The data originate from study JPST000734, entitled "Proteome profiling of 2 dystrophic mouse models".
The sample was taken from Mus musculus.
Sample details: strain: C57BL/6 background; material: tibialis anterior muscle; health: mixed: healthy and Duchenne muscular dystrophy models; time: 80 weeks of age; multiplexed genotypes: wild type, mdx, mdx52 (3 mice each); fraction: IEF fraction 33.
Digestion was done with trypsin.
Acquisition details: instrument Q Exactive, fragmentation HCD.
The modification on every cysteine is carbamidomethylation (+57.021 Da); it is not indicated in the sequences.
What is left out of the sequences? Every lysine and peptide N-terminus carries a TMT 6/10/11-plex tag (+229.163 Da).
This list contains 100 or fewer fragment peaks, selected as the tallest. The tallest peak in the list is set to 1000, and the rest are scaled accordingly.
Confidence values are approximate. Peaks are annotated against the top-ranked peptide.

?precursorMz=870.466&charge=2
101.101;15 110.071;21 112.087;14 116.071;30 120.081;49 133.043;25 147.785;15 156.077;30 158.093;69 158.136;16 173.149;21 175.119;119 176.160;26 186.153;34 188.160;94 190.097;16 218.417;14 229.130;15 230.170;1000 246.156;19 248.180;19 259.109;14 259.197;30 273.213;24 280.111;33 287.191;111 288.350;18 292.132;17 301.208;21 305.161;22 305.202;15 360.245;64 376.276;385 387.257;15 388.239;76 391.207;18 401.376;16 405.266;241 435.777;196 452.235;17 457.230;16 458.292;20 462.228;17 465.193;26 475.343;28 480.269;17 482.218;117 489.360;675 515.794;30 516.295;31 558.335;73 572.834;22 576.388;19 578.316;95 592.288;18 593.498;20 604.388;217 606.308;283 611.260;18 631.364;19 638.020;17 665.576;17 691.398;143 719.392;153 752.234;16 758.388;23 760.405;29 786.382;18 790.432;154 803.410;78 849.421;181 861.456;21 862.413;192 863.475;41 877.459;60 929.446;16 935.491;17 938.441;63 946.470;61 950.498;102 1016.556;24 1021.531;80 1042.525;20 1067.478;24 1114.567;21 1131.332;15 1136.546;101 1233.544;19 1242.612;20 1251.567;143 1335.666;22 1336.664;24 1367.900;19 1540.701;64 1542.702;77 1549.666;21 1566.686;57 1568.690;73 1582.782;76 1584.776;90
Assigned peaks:
tag ion 230.170
a1 259.197
b1 287.191
a2 360.245
y1 376.276
b2 388.239
y2 489.360
a3 578.316
y3 604.388
b3 606.308
a4 691.398
b4 719.392
b5 790.432
precursor-H2O²⁺ 861.456
y6 863.475
b6 877.459
y7 950.498
b9 1136.546
b10 1251.567
y10-NH3 1335.666
y10-NH3 M+1 1336.664
Proposed peptide: GTW[Dioxidation]LASGSDDLK
How sure: good, 90%
Modifications: dioxidation on W3
Elemental formula: C70[13C]8H124N16[15N]2O26
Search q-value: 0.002
Taxon: Mus musculus
Measured neutral mass: 1738.917 Da
Order taken from the database: G7-D9